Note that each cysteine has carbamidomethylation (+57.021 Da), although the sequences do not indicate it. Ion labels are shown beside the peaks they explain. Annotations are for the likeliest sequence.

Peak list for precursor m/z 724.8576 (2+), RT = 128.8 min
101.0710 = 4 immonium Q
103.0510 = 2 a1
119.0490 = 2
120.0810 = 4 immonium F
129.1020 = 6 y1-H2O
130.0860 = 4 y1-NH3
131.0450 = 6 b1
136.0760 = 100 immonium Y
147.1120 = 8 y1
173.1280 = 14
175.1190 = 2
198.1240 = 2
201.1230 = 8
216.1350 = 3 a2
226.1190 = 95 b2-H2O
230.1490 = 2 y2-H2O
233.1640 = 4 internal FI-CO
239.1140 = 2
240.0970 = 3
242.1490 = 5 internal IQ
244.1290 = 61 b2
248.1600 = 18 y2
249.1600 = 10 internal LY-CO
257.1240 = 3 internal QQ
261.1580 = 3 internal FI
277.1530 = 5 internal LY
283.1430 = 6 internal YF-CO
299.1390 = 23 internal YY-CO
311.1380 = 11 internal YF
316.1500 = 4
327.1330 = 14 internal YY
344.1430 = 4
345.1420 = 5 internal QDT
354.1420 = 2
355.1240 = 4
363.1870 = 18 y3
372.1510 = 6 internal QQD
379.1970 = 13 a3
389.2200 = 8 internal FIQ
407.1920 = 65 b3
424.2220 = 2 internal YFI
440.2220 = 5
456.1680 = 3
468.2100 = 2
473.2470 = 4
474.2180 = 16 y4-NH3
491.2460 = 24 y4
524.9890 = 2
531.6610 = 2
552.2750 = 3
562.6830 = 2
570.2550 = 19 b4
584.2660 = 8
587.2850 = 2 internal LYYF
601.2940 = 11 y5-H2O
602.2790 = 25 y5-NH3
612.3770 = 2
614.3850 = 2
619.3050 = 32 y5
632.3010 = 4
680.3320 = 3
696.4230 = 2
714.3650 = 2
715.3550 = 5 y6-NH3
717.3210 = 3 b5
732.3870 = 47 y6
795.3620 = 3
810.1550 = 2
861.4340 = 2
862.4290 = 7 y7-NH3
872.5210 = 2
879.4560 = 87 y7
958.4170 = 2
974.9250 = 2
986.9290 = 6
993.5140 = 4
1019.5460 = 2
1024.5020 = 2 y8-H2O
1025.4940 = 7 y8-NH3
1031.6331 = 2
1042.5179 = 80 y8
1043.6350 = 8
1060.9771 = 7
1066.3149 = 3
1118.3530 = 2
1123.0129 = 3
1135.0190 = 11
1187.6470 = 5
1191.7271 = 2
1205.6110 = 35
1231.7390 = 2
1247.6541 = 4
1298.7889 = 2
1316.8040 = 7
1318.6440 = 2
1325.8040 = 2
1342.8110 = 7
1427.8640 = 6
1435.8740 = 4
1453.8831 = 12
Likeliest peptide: [Carbamyl]-SLYYFIQQDTK, 90%
PTMs: carbamylation on the N-terminus
Mass error: +1.6 ppm
Matched intensity: 79%
Cleavages seen: 10 of 10
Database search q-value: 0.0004
Measured neutral mass: 1447.701 Da
Residues whose order the peaks leave open: none

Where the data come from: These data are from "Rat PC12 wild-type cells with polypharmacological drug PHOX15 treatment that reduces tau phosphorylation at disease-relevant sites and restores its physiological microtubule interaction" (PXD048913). In terms of species, the sample is from Rattus norvegicus. Protease for the digest: trypsin. The instrument in this experiment was Q Exactive.